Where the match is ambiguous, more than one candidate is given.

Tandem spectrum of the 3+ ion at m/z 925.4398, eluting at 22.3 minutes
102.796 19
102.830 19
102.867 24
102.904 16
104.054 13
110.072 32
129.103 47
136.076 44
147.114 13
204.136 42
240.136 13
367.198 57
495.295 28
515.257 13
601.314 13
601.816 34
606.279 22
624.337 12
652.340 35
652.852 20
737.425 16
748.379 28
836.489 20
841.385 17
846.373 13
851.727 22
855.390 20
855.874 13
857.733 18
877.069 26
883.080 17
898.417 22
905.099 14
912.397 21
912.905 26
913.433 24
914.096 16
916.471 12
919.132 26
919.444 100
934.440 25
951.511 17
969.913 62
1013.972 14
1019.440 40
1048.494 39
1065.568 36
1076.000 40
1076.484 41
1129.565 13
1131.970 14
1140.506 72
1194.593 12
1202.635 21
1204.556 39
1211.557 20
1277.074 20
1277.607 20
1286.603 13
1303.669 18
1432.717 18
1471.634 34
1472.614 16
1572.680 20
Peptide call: SRATNAFGENYMETHNDVLEKYGK [very strong, 99%]
Calculated monoisotopic mass: 2773.2766 Da
Mass error: +7.6 ppm
Protein match: Adenylyl-sulfate reductase (DEACI_0465, A0A8S0XAH9)
Protein positions: 265-288
Precursor neutral mass: 2773.298 Da
Fragment assignments:
104.054  imm M
110.072  imm H
129.103  y1-H2O
136.076  imm Y
147.114  y1
204.136  y2
367.198  y3
495.295  y4
601.314  b6
601.816  y10 2+
606.279  b11 2+
624.337  y5
652.340  y11 2+
737.425  y6
748.379  b7
836.489  y7
846.373  b15-H2O 2+
855.390  y14-NH3 2+
912.397  b16 2+
912.905  b16 2+ isotope
919.444  precursor-H2O 3+
934.440  b9
951.511  y8
969.913  b17 2+
1013.972  y17 2+
1019.440  b18 2+
1048.494  b10
1065.568  y9
1076.000  b19 2+
1140.506  b20 2+
1202.635  y10
1204.556  b21 2+
1211.557  b11
1277.074  b22-H2O 2+
1303.669  y11
1432.717  y12
1471.634  b13
1572.680  b14

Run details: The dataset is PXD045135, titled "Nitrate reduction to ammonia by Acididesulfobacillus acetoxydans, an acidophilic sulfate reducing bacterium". The sample was sourced from Acididesulfobacillus acetoxydans. Sample details: strain: DSM 29876; material: cells; medium: anoxic basal medium with glycerol and yeast extract; time: mid-exponential phase; treatment: sulfate as electron acceptor (20 mM sulfate). The peptides come from proteins digested with trypsin. Data were collected with HCD fragmentation on Orbitrap Exploris 480.